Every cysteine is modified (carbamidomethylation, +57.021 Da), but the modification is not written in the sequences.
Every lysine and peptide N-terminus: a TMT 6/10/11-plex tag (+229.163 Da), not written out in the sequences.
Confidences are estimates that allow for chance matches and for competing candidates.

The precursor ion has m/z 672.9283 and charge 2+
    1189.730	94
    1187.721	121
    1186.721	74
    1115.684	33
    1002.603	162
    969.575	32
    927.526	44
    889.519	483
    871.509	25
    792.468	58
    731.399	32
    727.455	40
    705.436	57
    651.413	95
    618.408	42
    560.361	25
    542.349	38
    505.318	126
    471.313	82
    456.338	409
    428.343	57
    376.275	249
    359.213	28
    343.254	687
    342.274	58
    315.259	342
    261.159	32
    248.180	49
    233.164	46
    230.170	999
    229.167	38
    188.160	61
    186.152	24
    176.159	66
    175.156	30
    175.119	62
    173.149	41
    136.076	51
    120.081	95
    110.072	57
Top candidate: ILPSSIEK, 99%
Molecular formula: C56[13C]8H111N11[15N]2O17; Share of listed intensity explained: 73%; Backbone bonds with an ion: 7 of 7; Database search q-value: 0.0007; Termini: one end was not made by the enzyme; Order not fixed by the main ion series: none
Marked peaks: 230.170 tag ion, 315.259 a1, 343.254 b1, 376.275 y1, 428.343 a2, 456.338 b2, 505.318 y2, 618.408 y3, 705.436 y4, 727.455 b5, 792.468 y5, 871.509 y6-18, 889.519 y6, 969.575 b7, 1002.603 y7

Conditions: The sample originates from Canis lupus familiaris. Sample details: material: cerebrospinal fluid. Protein cleavage by trypsin. The mass spectrometer used for acquisition was Q Exactive Plus.